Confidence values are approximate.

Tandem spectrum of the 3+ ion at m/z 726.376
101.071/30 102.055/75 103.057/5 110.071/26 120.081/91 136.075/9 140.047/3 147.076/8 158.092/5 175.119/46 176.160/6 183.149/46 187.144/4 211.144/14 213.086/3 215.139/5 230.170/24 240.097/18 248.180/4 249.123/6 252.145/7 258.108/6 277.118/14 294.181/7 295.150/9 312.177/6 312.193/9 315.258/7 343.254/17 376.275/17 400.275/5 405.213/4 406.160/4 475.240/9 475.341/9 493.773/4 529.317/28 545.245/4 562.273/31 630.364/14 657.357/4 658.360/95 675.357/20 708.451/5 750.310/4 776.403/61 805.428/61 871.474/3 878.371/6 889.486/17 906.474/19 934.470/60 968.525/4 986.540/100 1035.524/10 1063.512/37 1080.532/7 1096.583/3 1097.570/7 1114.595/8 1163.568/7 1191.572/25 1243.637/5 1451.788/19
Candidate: (+229.16)-IGEEFEEQPITLSYHR
ID confidence: 99%
Mods: a TMT 6/10/11-plex tag on the N-terminus; Chemical formula: C95[13C]4H150N23[15N]O31; Calculated mass: 2176.1003 Da; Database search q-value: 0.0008; Protein match: ubiquitinyl hydrolase 1 (NEMVEDRAFT_v1g90769, A7RRA0); Location: 248-263; Neutral mass: 2176.106 Da; Residues the ladder does not order: none
Marked peaks: imm. Q at 101.071, imm. E at 102.055, imm. H at 110.071, imm. F at 120.081, imm. Y at 136.075, y1-NH3 at 158.092, y1 at 175.119, internal-PI-CO at 183.149, internal-IT-CO at 187.144, internal-PI at 211.144, internal-IT at 215.139, tag ion at 230.170, internal-EQ-H2O at 240.097, internal-EF-CO at 249.123, internal-EQ at 258.108, internal-EF at 277.118, internal-PIT-H2O at 294.181, y2-NH3 at 295.150, y2 at 312.177, internal-PIT at 312.193, a1 at 315.258, b1 at 343.254, b2 at 400.275, internal-EEF at 406.160, y3 at 475.240, y8++ at 493.773, b3 at 529.317, y4-NH3 at 545.245, y4 at 562.273, a4 at 630.364, b4 at 658.360, y5 at 675.357, y6 at 776.403, b5 at 805.428, y7-H2O at 871.474, y7 at 889.486, a6 at 906.474, b6 at 934.470, y8-H2O at 968.525, y8 at 986.540, a7 at 1035.524, b7 at 1063.512, y9-H2O at 1096.583, y9-NH3 at 1097.570, y9 at 1114.595, a8 at 1163.568, b8 at 1191.572, y10 at 1243.637

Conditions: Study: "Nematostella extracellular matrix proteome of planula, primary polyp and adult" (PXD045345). Derived from Nematostella vectensis. The sample: material: decellularized mesoglea (extracellular matrix). The digest was prepared with trypsin. The experiment used Q Exactive as its mass spectrometer.